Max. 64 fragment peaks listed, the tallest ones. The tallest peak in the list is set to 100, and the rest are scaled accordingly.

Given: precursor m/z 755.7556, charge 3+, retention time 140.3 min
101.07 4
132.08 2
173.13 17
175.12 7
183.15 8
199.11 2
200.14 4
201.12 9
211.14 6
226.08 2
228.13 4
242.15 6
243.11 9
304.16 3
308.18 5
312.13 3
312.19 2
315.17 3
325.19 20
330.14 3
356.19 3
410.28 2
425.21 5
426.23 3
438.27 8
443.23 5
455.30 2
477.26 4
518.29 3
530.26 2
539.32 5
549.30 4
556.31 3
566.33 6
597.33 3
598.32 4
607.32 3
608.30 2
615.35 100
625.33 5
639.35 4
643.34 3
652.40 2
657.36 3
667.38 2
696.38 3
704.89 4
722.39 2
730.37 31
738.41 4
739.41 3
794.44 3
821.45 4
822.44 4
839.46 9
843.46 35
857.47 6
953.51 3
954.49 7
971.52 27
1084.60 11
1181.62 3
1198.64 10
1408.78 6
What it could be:
* TVNQSLLTPLNLQIDPTIQ(deam)R (0.99)
Formula: C99H169N27O33; Calculated mass: 2264.2376 Da; Error: +3.2 ppm; Matched intensity: 90%; From protein: Keratin, type II cytoskeletal 6A (KRT6A, P02538); Position in protein: 139-158; Species: Homo sapiens
Annotated peaks:
- 101.07: imm Q
- 173.13: a2
- 175.12: y1
- 183.15: internal PL-28
- 199.11: internal TP
- 200.14: internal LN-28
- 201.12: b2
- 211.14: internal PL
- 228.13: internal LN
- 242.15: internal LQ
- 243.11: internal NQ
- 304.16: y2
- 308.18: y5(2+)
- 312.13: internal NQS-18
- 312.19: internal LTP
- 315.17: b3
- 325.19: internal PLN
- 330.14: internal NQS
- 356.19: internal NLQ
- 425.21: b4-18
- 426.23: internal TPLN
- 438.27: internal PLNL
- 443.23: b4
- 477.26: y8-18(2+)
- 518.29: y4
- 530.26: b5
- 566.33: internal PLNLQ
- 597.33: y5-18
- 598.32: y5-17
- 615.35: y5
- 625.33: b6-18
- 643.34: b6
- 696.38: y12-17(2+)
- 704.89: y12(2+)
- 730.37: y6
- 738.41: b7-18
- 739.41: b7-17
- 839.46: b8-18
- 843.46: y7
- 857.47: b8
- 953.51: y8-18
- 954.49: y8-17
- 971.52: y8
- 1084.60: y9
- 1181.62: y10-17
- 1198.64: y10
- 1408.78: y12

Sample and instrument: The analysed material came from Homo sapiens. The experiment used HCD for fragmentation.